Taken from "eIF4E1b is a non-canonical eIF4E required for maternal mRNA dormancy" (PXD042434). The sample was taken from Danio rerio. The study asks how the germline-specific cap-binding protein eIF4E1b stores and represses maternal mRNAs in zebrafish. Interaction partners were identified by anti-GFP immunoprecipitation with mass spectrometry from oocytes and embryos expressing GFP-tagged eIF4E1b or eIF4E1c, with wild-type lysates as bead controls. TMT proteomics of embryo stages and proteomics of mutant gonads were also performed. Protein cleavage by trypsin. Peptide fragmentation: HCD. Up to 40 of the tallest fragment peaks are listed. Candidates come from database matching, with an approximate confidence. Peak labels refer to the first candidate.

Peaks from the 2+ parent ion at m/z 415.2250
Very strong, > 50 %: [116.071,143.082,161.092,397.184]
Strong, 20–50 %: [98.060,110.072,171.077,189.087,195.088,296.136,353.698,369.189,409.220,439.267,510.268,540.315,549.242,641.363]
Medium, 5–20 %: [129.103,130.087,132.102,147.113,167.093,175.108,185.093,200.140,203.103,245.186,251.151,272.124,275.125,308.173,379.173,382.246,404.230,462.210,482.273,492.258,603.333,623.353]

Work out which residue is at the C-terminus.
Leucine or isoleucine (L/I)

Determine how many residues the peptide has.
Number of residues: 8.

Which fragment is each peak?
132.102 -> y1; 245.186 -> y2; 382.246 -> y3; 439.267 -> y4; 540.315 -> y5; 641.363 -> y6; 189.087 -> b2; 623.353 -> y6-H2O; 171.077 -> b2-H2O; 272.124 -> b3-H2O; 161.092 -> a2; 296.136 -> int. TGH; 308.173 -> int. GHL; 397.184 -> int. TTGH; 409.220 -> int. TGHL; 110.072 -> imm H

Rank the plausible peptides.
1. STTTGHLI: very strong

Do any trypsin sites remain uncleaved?
No.